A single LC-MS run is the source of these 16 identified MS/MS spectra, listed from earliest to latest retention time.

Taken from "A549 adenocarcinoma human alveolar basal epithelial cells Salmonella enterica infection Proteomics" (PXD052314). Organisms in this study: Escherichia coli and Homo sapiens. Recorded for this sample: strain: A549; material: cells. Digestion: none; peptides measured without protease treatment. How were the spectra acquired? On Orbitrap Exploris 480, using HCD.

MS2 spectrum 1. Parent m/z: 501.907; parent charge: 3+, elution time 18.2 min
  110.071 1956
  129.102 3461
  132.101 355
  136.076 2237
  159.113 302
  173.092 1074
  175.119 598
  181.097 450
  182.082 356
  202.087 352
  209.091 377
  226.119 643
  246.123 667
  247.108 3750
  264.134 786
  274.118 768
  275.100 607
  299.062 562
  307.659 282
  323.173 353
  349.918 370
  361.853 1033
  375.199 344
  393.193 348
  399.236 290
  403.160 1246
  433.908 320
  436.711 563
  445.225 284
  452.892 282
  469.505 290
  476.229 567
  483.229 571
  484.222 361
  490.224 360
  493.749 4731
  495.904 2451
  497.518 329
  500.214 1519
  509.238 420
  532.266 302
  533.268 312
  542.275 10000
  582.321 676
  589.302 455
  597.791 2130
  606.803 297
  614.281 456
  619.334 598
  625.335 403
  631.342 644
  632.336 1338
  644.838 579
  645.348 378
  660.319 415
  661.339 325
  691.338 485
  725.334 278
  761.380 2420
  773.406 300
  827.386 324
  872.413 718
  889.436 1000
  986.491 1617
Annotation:
  136.076 Y immonium
  226.119 PQ internal
  264.134 a2+
  274.118 b2-H2O+
  275.100 b2-NH3+
  323.173 PPQ internal
  361.853 y9+++
  375.199 y3+
  403.160 b3-H2O+
  436.711 y7-NH3++
  445.225 y7++
  493.749 y8++
  495.904 prec-H2O+++
  500.214 b4-H2O+
  533.268 y9-H2O++
  542.275 y9++
  597.791 y10-H2O++
  606.803 y10++
  632.336 y5+
  761.380 y6+
  872.413 y7-NH3+
  889.436 y7+
  986.491 y8+
First choice: QYEPPQEEKRAE, 99%
Cleavages seen: 7 of 11
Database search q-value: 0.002
Taxon: Homo sapiens
Precursor neutral mass: 1502.699 Da

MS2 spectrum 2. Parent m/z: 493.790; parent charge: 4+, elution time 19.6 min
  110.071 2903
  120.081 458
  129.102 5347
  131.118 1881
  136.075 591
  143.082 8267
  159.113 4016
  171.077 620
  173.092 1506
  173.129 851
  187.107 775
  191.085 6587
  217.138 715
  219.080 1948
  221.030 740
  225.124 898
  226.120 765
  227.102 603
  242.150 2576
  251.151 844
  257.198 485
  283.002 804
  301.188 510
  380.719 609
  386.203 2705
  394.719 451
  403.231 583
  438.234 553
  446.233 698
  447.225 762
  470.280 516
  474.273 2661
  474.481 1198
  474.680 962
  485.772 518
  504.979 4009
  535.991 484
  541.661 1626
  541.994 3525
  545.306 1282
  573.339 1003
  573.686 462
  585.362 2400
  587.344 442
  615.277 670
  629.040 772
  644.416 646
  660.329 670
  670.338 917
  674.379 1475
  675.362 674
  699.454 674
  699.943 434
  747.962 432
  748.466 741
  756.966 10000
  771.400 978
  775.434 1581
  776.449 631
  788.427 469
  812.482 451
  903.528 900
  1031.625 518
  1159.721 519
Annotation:
  191.085 a2+
  219.080 b2+
  226.120 QP internal
  242.150 LQ internal
  257.198 KK internal
  386.203 y3-NH3+
  403.231 y3+
  474.273 y4+
  504.979 y13+++
  573.339 y5+
  585.362 y15+++
  629.040 y16+++
  644.416 y11++
  674.379 y6+
  747.962 y13-H2O++
  748.466 y13-H2O++ M+1
  756.966 y13++
  775.434 y7+
  776.449 b14-H2O++
  812.482 y14-NH3++
  903.528 y8+
  1031.625 y9+
  1159.721 y10+
First choice: SMLQPQKKKKTTVALRD, 99%
Cleavages seen: 12 of 16
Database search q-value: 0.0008
Taxon: Homo sapiens
Precursor neutral mass: 1971.131 Da

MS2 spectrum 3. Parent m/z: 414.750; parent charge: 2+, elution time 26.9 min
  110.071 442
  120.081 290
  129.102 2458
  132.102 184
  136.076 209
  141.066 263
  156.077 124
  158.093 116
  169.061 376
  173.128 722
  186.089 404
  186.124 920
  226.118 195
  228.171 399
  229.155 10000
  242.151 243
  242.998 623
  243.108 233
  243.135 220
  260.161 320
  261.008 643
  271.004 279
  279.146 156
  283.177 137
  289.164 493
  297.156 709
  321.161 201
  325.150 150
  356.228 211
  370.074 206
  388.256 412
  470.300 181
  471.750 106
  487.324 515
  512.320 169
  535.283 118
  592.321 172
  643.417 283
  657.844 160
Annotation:
  132.102 y1+
  158.093 a2+
  169.061 b2-NH3+
  186.089 b2+
  242.151 y2-H2O+
  243.108 b3+
  243.135 y2-NH3+
  260.161 y2+
  325.150 b4-NH3+
  388.256 y3+
  470.300 y4-NH3+
  487.324 y4+
  643.417 y6+
First choice: ANGVVKQL, 90%
Cleavages seen: 6 of 7
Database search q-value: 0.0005
Taxon: Homo sapiens
Precursor neutral mass: 827.485 Da

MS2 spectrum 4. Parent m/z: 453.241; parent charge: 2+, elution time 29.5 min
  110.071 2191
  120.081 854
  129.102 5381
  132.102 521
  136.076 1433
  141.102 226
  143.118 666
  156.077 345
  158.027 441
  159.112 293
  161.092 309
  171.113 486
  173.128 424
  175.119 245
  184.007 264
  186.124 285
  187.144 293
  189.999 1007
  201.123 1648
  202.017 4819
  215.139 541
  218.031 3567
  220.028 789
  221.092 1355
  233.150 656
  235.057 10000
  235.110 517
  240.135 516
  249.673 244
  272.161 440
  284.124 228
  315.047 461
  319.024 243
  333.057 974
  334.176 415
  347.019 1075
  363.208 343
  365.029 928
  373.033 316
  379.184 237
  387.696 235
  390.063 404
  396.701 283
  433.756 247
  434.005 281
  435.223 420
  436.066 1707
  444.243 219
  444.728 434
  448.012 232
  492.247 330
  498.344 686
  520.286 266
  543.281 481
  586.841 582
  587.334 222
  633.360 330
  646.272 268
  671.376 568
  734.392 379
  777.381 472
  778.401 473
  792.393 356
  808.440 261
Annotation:
  132.102 y1+
  186.124 b2+
  235.110 y2+
  284.124 b3-NH3+
  363.208 y3+
  379.184 b7-NH3++
  387.696 b7++
  444.243 prec-H2O++
  444.728 prec-NH3++
  492.247 y4+
  543.281 b5+
  587.334 y5-H2O+
  671.376 b6+
  777.381 y7+
First choice: KGDIEKCL, 90%
Cleavages seen: 6 of 7
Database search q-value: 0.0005
Taxon: Homo sapiens
Precursor neutral mass: 904.467 Da

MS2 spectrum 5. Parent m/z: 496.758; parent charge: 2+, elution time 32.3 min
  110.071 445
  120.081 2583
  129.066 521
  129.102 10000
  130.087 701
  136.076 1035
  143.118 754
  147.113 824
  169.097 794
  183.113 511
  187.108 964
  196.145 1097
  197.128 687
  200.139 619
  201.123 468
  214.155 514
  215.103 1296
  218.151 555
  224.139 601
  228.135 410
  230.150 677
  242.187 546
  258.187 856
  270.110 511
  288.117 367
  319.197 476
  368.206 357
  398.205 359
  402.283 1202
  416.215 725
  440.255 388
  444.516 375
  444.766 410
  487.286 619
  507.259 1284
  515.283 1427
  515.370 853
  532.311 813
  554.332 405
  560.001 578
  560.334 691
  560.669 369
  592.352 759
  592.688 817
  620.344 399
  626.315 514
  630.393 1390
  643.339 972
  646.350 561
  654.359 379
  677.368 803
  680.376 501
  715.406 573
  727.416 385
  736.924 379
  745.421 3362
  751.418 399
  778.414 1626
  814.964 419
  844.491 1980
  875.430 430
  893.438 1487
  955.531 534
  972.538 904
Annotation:
  187.108 a2+
  200.139 y2-H2O+
  201.123 y2-NH3+
  215.103 b2+
  218.151 y2+
  319.197 y3+
  507.259 y5+
  620.344 y6+
  677.368 y7+
  778.414 y8+
  875.430 y9-H2O+
  893.438 y9+
First choice: VDTGIGMTKA, 99%
Cleavages seen: 7 of 9
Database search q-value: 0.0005
Precursor neutral mass: 991.501 Da

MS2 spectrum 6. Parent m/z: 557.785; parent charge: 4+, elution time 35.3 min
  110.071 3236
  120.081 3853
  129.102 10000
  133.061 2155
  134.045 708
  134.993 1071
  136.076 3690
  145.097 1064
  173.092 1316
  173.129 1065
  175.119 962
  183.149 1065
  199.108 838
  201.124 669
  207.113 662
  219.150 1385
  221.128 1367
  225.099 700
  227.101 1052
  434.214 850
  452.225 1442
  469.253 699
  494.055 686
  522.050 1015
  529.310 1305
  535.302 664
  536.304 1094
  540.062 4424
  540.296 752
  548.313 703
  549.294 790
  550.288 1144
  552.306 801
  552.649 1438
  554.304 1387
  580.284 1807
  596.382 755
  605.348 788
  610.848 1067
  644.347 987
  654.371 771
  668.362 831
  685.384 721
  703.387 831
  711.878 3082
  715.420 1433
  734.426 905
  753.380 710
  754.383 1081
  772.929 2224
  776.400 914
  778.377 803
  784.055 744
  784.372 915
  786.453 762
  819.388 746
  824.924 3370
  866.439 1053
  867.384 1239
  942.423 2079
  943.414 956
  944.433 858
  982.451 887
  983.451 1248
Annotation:
  110.071 H immonium
  175.119 y1+
  434.214 b5-H2O+
  452.225 b5+
  550.288 y15+++
  554.304 y10++
  580.284 b6+
  610.848 y11++
  668.362 y12++
  711.878 y13++
  776.400 y14++
  824.924 y15++
First choice: HGASVQPESDLASPIHEAARR, 90%
Cleavages seen: 8 of 20
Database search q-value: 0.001
Taxon: Homo sapiens
Precursor neutral mass: 2227.111 Da

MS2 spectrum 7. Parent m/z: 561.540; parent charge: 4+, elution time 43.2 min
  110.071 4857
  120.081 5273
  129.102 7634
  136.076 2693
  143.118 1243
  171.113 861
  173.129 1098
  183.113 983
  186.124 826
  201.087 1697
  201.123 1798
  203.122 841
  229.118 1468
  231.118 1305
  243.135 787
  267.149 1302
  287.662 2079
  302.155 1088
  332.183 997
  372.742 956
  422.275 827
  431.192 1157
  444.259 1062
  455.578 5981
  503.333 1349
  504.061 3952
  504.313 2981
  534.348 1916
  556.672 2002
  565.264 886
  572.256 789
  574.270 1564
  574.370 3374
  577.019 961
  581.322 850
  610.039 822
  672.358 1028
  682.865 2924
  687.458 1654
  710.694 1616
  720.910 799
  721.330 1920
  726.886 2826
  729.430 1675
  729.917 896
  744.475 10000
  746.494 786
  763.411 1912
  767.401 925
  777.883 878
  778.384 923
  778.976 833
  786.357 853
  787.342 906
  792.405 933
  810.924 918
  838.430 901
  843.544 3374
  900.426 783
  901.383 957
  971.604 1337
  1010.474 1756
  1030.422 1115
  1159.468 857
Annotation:
  110.071 H immonium
  129.102 y1-H2O+
  136.076 Y immonium
  201.123 a2+
  229.118 b2+
  372.742 y7++
  422.275 y8++
  503.333 y4+
  572.256 b10++
  574.370 y5+
  687.458 y6+
  710.694 y19+++
  744.475 y7+
  810.924 y14++
  843.544 y8+
  900.426 b8+
  971.604 y9+
First choice: IDSAHVYNNEEQVGLAIRSK, 99%
Cleavages seen: 11 of 19
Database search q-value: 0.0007
Taxon: Homo sapiens
Precursor neutral mass: 2242.131 Da

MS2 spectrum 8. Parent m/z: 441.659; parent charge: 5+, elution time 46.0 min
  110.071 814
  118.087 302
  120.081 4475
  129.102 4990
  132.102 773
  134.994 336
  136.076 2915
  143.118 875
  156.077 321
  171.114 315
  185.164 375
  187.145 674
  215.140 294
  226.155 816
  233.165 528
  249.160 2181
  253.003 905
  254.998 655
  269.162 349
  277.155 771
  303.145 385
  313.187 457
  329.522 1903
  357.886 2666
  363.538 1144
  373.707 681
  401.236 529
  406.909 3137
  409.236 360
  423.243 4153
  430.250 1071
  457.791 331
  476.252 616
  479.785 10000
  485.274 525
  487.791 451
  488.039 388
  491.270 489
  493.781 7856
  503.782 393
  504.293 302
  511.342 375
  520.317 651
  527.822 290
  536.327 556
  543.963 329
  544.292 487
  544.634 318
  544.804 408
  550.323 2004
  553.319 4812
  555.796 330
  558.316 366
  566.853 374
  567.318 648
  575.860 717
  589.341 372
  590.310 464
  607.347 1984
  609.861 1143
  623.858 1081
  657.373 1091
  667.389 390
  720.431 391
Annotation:
  118.087 y1+
  120.081 F immonium
  136.076 Y immonium
  171.114 y2-H2O+
  303.145 b2-NH3+
  329.522 b8+++
  373.707 y7++
  406.909 y11+++
  423.243 y8++
  479.785 y9++
  493.781 b8++
  544.804 y10-NH3++
  550.323 b9++
  553.319 y10++
  590.310 y6+
  609.861 y11++
  623.858 b10++
  667.389 PIRKGD internal
First choice: YRPIRKGDIFLVRGGMRAV, 90%
Cleavages seen: 7 of 18
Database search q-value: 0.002
Taxon: Homo sapiens
Precursor neutral mass: 2203.259 Da

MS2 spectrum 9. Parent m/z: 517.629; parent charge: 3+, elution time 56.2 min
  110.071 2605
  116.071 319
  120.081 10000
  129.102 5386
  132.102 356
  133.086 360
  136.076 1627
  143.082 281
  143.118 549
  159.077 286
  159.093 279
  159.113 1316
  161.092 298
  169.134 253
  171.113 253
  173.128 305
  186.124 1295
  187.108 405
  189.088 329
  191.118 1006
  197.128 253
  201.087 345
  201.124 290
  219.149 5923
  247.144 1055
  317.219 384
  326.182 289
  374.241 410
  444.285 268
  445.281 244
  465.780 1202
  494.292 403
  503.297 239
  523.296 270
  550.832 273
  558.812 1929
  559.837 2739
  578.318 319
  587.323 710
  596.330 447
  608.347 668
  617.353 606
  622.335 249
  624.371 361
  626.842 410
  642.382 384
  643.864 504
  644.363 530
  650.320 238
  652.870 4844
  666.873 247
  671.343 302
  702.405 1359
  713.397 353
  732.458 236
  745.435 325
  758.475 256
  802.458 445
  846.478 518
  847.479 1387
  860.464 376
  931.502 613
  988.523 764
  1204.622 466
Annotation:
  120.081 F immonium
  132.102 y1+
  159.113 y3++
  171.113 y2-H2O+
  186.124 GK internal
  219.149 a2+
  247.144 b2+
  317.219 y3+
  374.241 y4+
  445.281 y5+
  494.292 y9-H2O++
  503.297 y9++
  550.832 y10-H2O++
  559.837 y10++
  608.347 y11-H2O++
  617.353 y11++
  643.864 y12-H2O++
  644.363 y12-NH3++
  652.870 y12++
First choice: FVADLRKEFAGKGL, 95%
Cleavages seen: 8 of 13
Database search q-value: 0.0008
Taxon: Homo sapiens
Precursor neutral mass: 1549.865 Da

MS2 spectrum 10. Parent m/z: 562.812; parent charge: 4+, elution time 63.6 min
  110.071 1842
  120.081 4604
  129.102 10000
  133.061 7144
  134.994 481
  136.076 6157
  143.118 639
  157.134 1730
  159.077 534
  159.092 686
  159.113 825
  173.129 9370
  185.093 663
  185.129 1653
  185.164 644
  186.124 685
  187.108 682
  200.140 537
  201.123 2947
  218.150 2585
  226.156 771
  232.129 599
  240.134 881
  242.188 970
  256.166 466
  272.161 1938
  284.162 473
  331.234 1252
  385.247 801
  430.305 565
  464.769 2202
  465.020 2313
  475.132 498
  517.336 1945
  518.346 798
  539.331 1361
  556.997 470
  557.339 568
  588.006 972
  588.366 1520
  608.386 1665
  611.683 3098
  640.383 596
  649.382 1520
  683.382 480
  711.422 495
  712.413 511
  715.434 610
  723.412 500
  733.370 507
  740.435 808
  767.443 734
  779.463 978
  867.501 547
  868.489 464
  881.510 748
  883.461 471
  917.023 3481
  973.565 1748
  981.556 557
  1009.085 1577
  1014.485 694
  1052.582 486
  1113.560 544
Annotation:
  120.081 F immonium
  136.076 Y immonium
  173.129 a2+
  200.140 y2-H2O+
  201.123 b2+
  218.150 y2+
  272.161 b3+
  331.234 y3+
  385.247 b4+
  430.305 y4+
  517.336 y5+
  588.366 y6+
  683.382 y19+++
First choice: SIALVGKYTKFSDSYASVIKA, 90%
Cleavages seen: 8 of 20
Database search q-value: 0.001
Taxon: Homo sapiens
Precursor neutral mass: 2247.219 Da

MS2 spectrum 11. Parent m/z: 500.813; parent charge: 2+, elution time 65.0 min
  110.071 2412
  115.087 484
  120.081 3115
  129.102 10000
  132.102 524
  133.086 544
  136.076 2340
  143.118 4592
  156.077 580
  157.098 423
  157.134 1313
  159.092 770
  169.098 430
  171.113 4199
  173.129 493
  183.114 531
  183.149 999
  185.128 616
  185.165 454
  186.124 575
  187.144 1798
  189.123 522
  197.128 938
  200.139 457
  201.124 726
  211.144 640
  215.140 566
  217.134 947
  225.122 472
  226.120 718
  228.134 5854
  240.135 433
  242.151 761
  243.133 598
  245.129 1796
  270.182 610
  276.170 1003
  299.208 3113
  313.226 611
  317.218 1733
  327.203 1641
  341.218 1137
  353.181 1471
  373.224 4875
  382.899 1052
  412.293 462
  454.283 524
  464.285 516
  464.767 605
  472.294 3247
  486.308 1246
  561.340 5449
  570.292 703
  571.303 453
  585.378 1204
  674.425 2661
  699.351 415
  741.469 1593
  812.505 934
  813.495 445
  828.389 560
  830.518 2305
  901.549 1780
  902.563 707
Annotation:
  120.081 F immonium
  143.118 a2+
  171.113 b2+
  189.123 y2+
  200.139 a3+
  228.134 b3+
  270.182 GVL internal
  299.208 y3-H2O+
  317.218 y3+
  327.203 b4+
  341.218 AGVL internal
  373.224 PFK internal
  464.285 y4+
  472.294 PFKV internal
  486.308 LPFK internal
  561.340 y5+
  674.425 y6+
  812.505 b8+
  813.495 y8-NH3+
  830.518 y8+
  901.549 y9+
First choice: VAGVLPFKVA, 99%
Cleavages seen: 8 of 9
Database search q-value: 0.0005
Taxon: Homo sapiens
Precursor neutral mass: 999.611 Da

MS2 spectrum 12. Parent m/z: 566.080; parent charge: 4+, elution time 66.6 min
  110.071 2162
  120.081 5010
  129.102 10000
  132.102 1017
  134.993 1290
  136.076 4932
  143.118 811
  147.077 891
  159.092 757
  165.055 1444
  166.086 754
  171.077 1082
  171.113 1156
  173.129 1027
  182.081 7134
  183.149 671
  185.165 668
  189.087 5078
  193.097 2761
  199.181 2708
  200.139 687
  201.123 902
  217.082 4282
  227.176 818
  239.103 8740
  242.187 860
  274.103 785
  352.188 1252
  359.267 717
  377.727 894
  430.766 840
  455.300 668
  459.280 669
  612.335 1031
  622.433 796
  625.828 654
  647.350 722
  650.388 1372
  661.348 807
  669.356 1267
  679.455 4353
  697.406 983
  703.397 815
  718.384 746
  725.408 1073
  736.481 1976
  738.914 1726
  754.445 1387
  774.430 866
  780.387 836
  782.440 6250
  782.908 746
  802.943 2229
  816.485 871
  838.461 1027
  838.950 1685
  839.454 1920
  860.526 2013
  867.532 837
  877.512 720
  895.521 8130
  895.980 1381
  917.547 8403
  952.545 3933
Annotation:
  110.071 H immonium
  132.102 y1+
  199.181 a2+
  227.176 b2+
  359.267 y3+
  647.350 b6-H2O+
  703.397 b12++
  738.914 b13++
  774.430 b14++
  780.387 b7+
  802.943 b15++
  838.461 b16++
First choice: LLSDHVDKRILDAAGANLKVI, 90%
Cleavages seen: 9 of 20
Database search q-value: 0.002
Taxon: Homo sapiens
Precursor neutral mass: 2260.291 Da

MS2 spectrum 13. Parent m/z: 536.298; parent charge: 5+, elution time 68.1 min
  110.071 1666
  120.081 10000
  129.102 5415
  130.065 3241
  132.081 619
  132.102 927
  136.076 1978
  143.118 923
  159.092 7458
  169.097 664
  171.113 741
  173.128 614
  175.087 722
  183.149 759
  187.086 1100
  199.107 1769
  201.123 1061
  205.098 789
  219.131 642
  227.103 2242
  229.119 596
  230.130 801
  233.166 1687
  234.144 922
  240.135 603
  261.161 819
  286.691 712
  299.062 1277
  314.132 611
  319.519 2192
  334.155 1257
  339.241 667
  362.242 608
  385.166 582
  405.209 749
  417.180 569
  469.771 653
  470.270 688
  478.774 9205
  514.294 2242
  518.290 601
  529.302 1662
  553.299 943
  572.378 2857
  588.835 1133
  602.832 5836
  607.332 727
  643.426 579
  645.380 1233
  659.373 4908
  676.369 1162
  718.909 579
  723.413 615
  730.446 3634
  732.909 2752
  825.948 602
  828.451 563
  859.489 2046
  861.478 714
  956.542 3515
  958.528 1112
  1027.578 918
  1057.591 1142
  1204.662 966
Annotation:
  120.081 F immonium
  129.102 y1-H2O+
  159.092 W immonium
  169.097 AP internal
  199.107 PE-CO internal
  201.123 DL-CO internal
  227.103 PE internal
  229.119 DL internal
  233.166 FI-CO internal
  234.144 y2+
  240.135 b2-H2O+
  261.161 FI internal
  286.691 y5++
  314.132 PES internal
  319.519 y9+++
  334.155 FW internal
  339.241 PLK internal
  362.242 y3+
  469.771 y9-H2O++
  470.270 y9-H2O++ M+1
  478.774 y9++
  514.294 y10++
  529.302 b9++
  572.378 y5+
  602.832 b10++
  607.332 y11++
  659.373 b11++
  730.446 y7+
  732.909 b12++
  825.948 b13++
  859.489 y8+
  861.478 b14++
  956.542 y9+
  958.528 b8+
  1027.578 y10+
  1057.591 b9+
  1204.662 b10+
First choice: KESKKEDLVFIFWAPESAPLKSK, 99%
Cleavages seen: 12 of 22
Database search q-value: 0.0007
Precursor neutral mass: 2676.454 Da

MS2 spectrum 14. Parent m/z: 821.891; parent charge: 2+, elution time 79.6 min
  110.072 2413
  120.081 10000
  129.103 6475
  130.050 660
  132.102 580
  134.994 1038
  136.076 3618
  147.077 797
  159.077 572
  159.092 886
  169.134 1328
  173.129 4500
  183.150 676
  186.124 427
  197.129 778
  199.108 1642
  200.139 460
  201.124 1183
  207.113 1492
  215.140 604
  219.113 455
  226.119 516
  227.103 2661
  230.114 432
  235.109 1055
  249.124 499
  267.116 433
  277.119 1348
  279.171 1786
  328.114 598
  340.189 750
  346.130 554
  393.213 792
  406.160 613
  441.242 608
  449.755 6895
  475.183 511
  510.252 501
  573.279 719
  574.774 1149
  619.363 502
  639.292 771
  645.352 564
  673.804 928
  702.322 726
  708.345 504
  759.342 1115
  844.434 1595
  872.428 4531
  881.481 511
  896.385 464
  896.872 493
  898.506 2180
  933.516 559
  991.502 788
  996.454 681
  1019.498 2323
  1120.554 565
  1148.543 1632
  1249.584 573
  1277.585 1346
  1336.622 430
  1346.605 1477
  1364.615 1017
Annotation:
  120.081 F immonium
  132.102 y1+
  279.171 y2+
  406.160 FEE internal
  510.252 b9++
  573.279 b5+
  574.774 b10++
  639.292 b11++
  673.804 b12-H2O++
  702.322 b6+
  759.342 b7+
  844.434 a8+
  872.428 b8+
  991.502 a9+
  1019.498 b9+
  1148.543 b10+
  1249.584 a11+
  1277.585 b11+
  1336.622 a12+
  1346.605 b12-H2O+
  1364.615 b12+
First choice: PFRGDEGIFEESFI, 99%
Cleavages seen: 9 of 13
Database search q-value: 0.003
Taxon: Homo sapiens
Precursor neutral mass: 1641.767 Da

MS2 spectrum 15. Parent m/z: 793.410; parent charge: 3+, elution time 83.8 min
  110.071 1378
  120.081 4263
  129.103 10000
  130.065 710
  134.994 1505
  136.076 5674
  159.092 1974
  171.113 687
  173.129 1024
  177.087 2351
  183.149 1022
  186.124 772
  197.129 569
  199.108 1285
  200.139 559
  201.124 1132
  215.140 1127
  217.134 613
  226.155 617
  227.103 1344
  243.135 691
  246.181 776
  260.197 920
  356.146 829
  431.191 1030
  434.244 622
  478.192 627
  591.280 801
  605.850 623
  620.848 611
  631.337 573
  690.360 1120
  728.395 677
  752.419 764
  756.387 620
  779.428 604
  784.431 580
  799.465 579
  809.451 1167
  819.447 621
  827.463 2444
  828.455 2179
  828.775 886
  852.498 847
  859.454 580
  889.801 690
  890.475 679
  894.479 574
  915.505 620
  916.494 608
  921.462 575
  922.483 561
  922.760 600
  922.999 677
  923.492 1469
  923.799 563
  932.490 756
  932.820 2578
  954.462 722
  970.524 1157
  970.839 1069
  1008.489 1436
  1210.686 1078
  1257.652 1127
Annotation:
  120.081 F immonium
  215.140 a2+
  243.135 b2+
  246.181 y2+
  434.244 y4+
  728.395 b6+
  799.465 a7+
  809.451 b7-H2O+
  827.463 b7+
  921.462 y8+
  1008.489 y9+
  1257.652 b11+
First choice: ELVTREVPFADLSNMEIGMKV, 90%
Cleavages seen: 8 of 20
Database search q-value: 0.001
Taxon: Homo sapiens
Precursor neutral mass: 2377.208 Da

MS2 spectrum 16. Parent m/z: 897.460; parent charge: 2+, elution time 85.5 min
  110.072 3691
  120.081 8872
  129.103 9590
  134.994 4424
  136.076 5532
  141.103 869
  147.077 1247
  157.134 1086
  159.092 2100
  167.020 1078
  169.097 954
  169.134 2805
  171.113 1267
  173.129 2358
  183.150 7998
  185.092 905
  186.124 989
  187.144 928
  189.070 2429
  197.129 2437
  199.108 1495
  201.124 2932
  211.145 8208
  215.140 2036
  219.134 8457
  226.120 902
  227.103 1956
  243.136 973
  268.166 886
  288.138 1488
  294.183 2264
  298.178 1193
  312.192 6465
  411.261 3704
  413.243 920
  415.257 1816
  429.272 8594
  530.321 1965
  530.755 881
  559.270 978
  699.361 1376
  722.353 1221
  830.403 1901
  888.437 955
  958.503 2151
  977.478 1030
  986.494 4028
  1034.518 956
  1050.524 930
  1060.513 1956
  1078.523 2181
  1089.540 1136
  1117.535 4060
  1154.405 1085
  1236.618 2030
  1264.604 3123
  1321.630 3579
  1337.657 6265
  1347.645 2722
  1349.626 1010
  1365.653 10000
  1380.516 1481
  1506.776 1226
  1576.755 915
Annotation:
  120.081 F immonium
  189.070 b2+
  201.124 y2-H2O+
  219.134 y2+
  288.138 b3+
  294.183 TPL-H2O internal
  312.192 TPL internal
  411.261 y4-H2O+
  413.243 TPLT internal
  429.272 y4+
  530.321 y5+
  559.270 b11++
  699.361 b7+
  830.403 b8+
  958.503 a10+
  986.494 b10+
  1089.540 a11+
  1117.535 b11+
  1264.604 b12+
  1337.657 a13+
  1347.645 b13-H2O+
  1365.653 b13+
  1506.776 y14+
First choice: MGVPGRTMGVMFTPLTV, 99%
Cleavages seen: 9 of 16
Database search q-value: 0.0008
Taxon: Homo sapiens
Precursor neutral mass: 1792.905 Da